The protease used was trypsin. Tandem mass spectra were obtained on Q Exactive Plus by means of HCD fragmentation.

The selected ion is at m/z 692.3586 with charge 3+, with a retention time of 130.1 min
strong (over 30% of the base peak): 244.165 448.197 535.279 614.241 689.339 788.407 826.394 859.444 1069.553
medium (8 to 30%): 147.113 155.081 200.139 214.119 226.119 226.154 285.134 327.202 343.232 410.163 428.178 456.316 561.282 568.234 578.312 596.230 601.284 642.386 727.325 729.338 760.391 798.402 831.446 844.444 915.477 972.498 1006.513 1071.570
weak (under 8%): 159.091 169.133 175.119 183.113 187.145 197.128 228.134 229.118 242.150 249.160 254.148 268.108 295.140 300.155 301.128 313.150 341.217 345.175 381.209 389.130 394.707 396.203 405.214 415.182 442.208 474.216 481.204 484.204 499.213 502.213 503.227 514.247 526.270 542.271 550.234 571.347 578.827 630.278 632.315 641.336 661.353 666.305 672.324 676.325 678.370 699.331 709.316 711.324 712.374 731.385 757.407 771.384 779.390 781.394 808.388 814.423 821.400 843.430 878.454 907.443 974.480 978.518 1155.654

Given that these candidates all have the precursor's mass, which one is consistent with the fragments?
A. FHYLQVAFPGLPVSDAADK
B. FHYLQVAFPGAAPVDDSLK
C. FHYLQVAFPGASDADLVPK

The answer is C.

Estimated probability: 0.99
Annotated peaks:
- 147.11: y1
- 155.08: internal-PG
- 169.13: internal-VP-CO
- 197.13: internal-VP
- 200.14: internal-QV-CO
- 226.12: internal-PGA
- 226.15: y2-H2O
- 228.13: internal-QV
- 229.12: internal-DL
- 242.15: internal-LQ
- 244.17: y2
- 285.13: b2
- 300.16: internal-ADL
- 301.13: internal-HY
- 313.15: internal-PGAS
- 341.22: internal-LQV
- 343.23: y3
- 345.18: b5^2
- 389.13: internal-SDAD
- 394.71: b6^2
- 405.21: internal-YLQ
- 415.18: internal-DADL
- 428.18: internal-PGASD
- 448.20: b3
- 456.32: y4
- 499.21: internal-PGASDA
- 526.27: y11-H2O^2
- 535.28: y11^2
- 542.27: internal-HYLQ
- 561.28: b4
- 571.35: y5
- 642.39: y6
- 689.34: b5
- 757.41: y7
- 771.38: b6-NH3
- 788.41: b6
- 831.45: a7
- 844.44: y8
- 859.44: b7
- 907.44: b17-H2O^2
- 915.48: y9
- 972.50: y10
- 978.52: a8
- 1006.51: b8
- 1069.55: y11